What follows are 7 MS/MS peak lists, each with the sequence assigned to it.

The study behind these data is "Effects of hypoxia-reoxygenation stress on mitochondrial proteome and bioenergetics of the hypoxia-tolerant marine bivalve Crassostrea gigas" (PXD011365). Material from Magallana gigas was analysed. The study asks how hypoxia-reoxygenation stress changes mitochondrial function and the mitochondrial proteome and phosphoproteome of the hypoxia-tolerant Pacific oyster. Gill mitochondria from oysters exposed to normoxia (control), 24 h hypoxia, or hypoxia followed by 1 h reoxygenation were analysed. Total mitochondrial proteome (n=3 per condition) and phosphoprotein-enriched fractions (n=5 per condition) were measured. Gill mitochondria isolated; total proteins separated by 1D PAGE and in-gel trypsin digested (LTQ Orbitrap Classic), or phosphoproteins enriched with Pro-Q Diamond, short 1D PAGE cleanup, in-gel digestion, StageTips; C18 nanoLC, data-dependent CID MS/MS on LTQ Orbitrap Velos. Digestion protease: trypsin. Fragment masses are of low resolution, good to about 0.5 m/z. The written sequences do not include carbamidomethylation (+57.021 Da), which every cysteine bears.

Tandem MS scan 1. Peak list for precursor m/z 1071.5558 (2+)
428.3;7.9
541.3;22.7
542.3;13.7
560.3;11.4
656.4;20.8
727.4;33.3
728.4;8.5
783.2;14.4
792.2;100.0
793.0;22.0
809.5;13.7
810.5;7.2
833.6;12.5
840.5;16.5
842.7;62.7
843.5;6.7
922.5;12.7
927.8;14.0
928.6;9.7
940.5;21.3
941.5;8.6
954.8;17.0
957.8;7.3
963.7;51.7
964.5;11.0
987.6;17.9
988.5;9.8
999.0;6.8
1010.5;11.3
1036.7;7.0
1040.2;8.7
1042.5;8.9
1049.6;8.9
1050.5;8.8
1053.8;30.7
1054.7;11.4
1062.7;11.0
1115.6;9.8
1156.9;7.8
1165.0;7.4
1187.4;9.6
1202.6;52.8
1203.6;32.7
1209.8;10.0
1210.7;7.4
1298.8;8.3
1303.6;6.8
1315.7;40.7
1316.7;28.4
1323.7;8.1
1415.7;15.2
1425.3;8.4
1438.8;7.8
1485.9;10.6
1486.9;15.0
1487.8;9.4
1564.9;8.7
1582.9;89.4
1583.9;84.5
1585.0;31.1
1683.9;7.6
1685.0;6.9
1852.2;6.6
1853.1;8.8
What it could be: {"TDLETPGLLSQFIADLHSGK": 0.99}
Modified residues: none | Chemical formula: C95H152N24O32
Identified fragments:
428.3 y4
541.3 y5
560.3 b5
656.4 y6
727.4 y7
728.4 y7 M+1
792.2 y15++
809.5 b8-H2O
810.5 b8-H2O M+1
833.6 y16-H2O++
840.5 y8
842.7 y16++
922.5 b9-H2O
940.5 b9
941.5 b9 M+1
954.8 y18-H2O++
963.7 y18++
987.6 y9
988.5 y9 M+1
999.0 b19++
1062.7 precursor-H2O++
1115.6 y10
1202.6 y11
1203.6 y11 M+1
1315.7 y12
1316.7 y12 M+1
1415.7 b13
1485.9 y14
1486.9 b14
1487.8 b14 M+1
1564.9 y15-H2O
1582.9 y15
1583.9 y15 M+1
1683.9 y16
1685.0 y16 M+1

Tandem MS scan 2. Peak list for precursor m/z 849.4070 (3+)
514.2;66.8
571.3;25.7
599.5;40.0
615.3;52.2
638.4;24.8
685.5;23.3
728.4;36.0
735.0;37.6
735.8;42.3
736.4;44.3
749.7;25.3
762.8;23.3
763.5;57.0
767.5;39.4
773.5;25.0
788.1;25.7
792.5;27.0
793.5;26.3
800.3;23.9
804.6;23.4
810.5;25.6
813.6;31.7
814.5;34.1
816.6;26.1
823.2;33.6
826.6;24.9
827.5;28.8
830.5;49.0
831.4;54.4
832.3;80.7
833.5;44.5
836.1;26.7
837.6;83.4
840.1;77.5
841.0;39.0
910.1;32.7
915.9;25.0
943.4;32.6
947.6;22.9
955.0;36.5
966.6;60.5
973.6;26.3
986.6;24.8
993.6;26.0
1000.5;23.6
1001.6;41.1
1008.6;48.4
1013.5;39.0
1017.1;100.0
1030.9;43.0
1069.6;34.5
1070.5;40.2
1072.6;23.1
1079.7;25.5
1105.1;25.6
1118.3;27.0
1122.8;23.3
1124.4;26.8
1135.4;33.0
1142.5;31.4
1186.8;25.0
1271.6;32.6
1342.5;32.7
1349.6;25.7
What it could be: {"EDLQACIEQDFPVGSELTPLER": 0.90}
Modified residues: only the fixed ones | Chemical formula: C109H172N28O40S
Identified fragments:
514.2 y4
599.5 y11++
615.3 y5
728.4 y6
773.5 b13++
910.1 b16++
915.9 y16++
966.6 b17++
986.6 y17-H2O++
1017.1 b18++
1030.9 y18++
1186.8 b21++
1349.6 b11

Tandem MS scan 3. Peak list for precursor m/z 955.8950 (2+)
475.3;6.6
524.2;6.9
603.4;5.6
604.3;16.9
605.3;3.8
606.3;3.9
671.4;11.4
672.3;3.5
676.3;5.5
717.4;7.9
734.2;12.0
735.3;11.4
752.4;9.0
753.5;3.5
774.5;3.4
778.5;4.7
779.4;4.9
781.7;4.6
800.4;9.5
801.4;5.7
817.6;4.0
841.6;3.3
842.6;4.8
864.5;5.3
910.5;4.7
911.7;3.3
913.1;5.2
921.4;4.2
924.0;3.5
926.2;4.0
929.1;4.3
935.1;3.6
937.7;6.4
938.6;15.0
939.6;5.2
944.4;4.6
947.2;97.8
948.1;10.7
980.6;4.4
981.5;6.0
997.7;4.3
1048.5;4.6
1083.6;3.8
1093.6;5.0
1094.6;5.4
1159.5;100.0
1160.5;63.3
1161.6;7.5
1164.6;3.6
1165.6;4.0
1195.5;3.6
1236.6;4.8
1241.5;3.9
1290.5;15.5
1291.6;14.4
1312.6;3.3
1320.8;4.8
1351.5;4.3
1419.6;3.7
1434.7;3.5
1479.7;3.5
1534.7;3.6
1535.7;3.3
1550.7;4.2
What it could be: {"QTFDEMPDFEFYEGR": 0.99}
Modified residues: none | Chemical formula: C86H115N19O29S
Identified fragments:
475.3 b4-NH3
524.2 y4
603.4 b5-H2O
604.3 b5-NH3
605.3 b5-NH3 M+1
671.4 y5
672.3 y5 M+1
734.2 b6-H2O
752.4 b6
753.5 b6 M+1
800.4 y6
801.4 y6 M+1
947.2 precursor-H2O++
1159.5 y9
1160.5 y9 M+1
1290.5 y10
1291.6 y10 M+1
1419.6 y11
1534.7 y12
1535.7 y12 M+1
1550.7 b12

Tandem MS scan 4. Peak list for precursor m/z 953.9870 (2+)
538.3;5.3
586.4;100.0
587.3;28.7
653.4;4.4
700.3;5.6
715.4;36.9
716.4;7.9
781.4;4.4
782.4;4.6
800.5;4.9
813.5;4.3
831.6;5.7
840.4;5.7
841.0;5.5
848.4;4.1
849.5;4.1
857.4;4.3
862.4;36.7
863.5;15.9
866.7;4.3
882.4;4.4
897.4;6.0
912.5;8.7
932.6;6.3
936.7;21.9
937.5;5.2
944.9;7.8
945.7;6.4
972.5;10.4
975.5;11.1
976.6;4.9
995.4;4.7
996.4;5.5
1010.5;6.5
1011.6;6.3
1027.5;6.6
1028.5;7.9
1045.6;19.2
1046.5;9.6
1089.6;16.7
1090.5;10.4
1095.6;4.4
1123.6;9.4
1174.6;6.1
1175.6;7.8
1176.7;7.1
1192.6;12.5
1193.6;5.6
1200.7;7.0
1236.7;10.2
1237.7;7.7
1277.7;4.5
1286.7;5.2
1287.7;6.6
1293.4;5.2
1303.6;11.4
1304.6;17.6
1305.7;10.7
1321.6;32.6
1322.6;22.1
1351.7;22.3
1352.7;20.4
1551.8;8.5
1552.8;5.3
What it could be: {"NLQTVDFNIFEPSINR": 0.99}
Modified residues: none | Chemical formula: C85H131N23O27
Identified fragments:
538.3 b5-H2O
586.4 y5
587.3 y5 M+1
653.4 b6-H2O
715.4 y6
716.4 y6 M+1
800.5 b7-H2O
862.4 y7
863.5 y7 M+1
932.6 b8
975.5 y8
976.6 y8 M+1
1027.5 b9-H2O
1028.5 b9-NH3
1045.6 b9
1046.5 b9 M+1
1089.6 y9
1090.5 y9 M+1
1174.6 b10-H2O
1175.6 b10-NH3
1176.7 b10-NH3 M+1
1192.6 b10
1193.6 b10 M+1
1236.7 y10
1237.7 y10 M+1
1303.6 b11-H2O
1304.6 b11-NH3
1305.7 b11-NH3 M+1
1321.6 b11
1322.6 b11 M+1
1351.7 y11
1352.7 y11 M+1
1551.8 y13
1552.8 y13 M+1

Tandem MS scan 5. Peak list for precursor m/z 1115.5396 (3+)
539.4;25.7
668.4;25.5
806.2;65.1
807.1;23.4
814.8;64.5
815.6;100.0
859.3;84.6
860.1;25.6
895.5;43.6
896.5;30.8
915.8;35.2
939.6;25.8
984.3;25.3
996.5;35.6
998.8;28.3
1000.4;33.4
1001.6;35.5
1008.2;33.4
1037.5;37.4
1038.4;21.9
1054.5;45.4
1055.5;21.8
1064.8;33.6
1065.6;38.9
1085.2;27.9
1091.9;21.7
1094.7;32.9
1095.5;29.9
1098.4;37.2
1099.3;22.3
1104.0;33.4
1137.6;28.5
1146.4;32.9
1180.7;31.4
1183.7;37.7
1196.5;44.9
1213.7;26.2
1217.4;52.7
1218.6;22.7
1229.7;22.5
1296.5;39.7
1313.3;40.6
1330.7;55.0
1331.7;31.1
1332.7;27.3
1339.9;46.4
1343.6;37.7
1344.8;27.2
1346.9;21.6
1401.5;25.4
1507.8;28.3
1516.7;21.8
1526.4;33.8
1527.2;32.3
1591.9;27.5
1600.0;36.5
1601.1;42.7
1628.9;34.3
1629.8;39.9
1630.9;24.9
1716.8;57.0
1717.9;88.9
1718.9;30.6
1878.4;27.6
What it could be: {"QQEQDPTNLYIANLPIYFAETNLENMFK": 0.90}
Modified residues: none | Chemical formula: C151H226N36O48S
Identified fragments:
539.4 y4
668.4 y5
814.8 b14++
859.3 y14++
895.5 y7
896.5 y7 M+1
915.8 y15++
996.5 y8
1001.6 b17++
1008.2 y17++
1037.5 b9-NH3
1038.4 b9-NH3 M+1
1054.5 b9
1055.5 b9 M+1
1064.8 y18++
1137.6 y19-NH3++ or y19-H2O++
1146.4 y19++
1196.5 y10
1217.4 b10
1218.6 b10 M+1
1330.7 b11
1331.7 b11 M+1
1343.6 y11
1344.8 y11 M+1
1526.4 b26++
1600.0 b27++
1628.9 b14
1629.8 b14 M+1
1716.8 y14

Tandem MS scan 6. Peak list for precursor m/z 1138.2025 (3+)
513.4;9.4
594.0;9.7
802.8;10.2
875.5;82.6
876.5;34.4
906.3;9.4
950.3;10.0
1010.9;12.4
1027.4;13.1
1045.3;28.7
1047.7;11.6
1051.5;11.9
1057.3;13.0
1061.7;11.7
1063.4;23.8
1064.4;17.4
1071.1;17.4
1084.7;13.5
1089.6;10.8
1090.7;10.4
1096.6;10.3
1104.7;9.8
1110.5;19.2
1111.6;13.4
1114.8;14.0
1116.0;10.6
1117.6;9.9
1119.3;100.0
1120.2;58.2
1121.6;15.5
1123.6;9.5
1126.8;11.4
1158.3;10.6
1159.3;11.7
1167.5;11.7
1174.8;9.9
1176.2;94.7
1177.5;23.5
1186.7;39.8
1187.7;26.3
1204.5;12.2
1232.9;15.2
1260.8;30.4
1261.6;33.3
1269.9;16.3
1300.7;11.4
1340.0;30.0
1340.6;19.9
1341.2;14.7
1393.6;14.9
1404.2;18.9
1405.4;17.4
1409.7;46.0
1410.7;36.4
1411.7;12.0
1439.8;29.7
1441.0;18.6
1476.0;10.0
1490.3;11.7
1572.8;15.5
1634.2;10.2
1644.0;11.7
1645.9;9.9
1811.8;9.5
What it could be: {"SSLMGGACDAIIGCGFNVSNTNPTICINDIIK": 0.90}
Modified residues: only the fixed ones | Chemical formula: C142H234N40O49S4
Identified fragments:
594.0 y10++
875.5 y7
876.5 y7 M+1
906.3 b18++
950.3 b10
1010.9 y18++
1057.3 b21++
1063.4 b11
1064.4 b11 M+1
1089.6 y9
1119.3 y20++
1186.7 y10
1187.7 y10 M+1
1260.8 b25-H2O++
1269.9 b25++
1300.7 y11
1340.6 b26-H2O++
1393.6 b14
1405.4 y25++
1634.2 b31++

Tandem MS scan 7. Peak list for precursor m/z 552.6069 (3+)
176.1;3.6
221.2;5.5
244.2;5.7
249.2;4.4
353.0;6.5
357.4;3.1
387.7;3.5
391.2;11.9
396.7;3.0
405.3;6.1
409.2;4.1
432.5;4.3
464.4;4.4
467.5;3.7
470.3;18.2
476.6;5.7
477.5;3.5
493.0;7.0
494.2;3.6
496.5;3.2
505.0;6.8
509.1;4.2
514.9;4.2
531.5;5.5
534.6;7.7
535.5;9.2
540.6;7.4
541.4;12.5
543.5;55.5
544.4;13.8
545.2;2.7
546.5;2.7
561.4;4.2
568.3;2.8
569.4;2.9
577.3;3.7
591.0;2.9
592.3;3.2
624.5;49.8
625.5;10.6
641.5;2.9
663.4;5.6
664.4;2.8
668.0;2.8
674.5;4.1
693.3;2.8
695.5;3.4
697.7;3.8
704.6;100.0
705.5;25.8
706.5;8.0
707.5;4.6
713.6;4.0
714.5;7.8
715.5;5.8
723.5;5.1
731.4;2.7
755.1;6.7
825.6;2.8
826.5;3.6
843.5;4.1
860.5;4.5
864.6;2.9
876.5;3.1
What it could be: {"FTCPASQCPIIHPK": 0.99}
Modified residues: only the fixed ones | Chemical formula: C73H114N20O20S2
Identified fragments:
221.2 a2
244.2 y2
249.2 b2
391.2 b3-H2O
409.2 b3
470.3 y12+++
577.3 b5
624.5 y11++
704.6 y6 or y12++
864.6 y7